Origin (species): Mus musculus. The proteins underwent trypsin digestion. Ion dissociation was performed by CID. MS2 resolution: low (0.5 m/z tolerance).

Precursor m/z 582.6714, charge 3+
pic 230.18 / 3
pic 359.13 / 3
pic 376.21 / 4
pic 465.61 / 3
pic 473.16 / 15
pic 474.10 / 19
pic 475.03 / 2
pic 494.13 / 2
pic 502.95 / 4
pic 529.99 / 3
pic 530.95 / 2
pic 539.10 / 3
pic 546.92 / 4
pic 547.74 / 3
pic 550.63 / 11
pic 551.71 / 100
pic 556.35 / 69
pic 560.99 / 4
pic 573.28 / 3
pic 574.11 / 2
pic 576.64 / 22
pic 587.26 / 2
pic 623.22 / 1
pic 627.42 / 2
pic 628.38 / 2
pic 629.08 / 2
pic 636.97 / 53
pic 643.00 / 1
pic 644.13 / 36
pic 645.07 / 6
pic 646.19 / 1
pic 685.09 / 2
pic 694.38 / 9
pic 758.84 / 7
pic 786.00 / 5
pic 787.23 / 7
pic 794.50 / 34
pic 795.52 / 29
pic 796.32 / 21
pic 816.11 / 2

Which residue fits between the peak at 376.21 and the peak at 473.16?
The spacing of 96.95 matches proline (P), whose residue mass is 97.05.

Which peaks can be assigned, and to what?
{"y1": 376.21, "y2": 473.16, "y4": 644.13, "y8++": 636.97, "y9++": 694.38, "b2": 474.10, "b3": 573.28, "b4++": 465.61, "b6++": 551.71, "parent-H2O+++": 576.64, "b2 M+1": 475.03, "y4 M+1": 645.07}

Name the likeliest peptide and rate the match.
(tmt)-EDVK(tmt)GDGNPK(tmt)
Confidence: high, 99%

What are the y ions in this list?
y1, y2, y4, y8 and y9.

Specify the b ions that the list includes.
b2, b3, b4 and b6.

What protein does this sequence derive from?
Solute carrier family 12 member 5 (Slc12a5, Q91V14), residues 37 to 46.